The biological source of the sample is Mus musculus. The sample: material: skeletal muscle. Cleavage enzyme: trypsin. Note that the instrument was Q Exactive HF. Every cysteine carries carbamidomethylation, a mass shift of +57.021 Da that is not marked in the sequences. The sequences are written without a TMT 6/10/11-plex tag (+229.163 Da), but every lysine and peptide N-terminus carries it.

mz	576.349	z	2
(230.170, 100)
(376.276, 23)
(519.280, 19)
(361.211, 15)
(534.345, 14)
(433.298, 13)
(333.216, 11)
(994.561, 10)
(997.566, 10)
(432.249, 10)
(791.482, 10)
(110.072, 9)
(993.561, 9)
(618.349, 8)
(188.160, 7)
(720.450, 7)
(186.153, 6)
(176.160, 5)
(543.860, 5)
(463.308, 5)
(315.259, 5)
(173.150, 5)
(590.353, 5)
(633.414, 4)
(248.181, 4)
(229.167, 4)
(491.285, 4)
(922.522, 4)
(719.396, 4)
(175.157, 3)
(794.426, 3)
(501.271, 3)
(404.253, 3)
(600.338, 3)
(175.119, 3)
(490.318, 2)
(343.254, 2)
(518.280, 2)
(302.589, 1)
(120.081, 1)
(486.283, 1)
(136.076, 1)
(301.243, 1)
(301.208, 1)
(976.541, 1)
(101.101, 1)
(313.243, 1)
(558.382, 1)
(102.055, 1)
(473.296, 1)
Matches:
* MASVTGK | 0.99
PTMs: only the fixed ones
Calculated monoisotopic mass: 1150.6786 Da
Matched intensity: 69%
Cleavages seen: 6 of 6
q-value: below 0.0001
Protein: Glycerol-3-phosphate dehydrogenase, mitochondrial (Gpd2, Q64521)
Observed mass: 1150.683 Da
Marked peaks:
230.170 whole tag
333.216 a1
361.211 b1
376.276 y1
404.253 a2
432.249 b2
433.298 y2
491.285 a3
501.271 b3-H2O
519.280 b3
534.345 y3
590.353 a4
600.338 b4-H2O
618.349 b4
633.414 y4
719.396 b5
720.450 y5
791.482 y6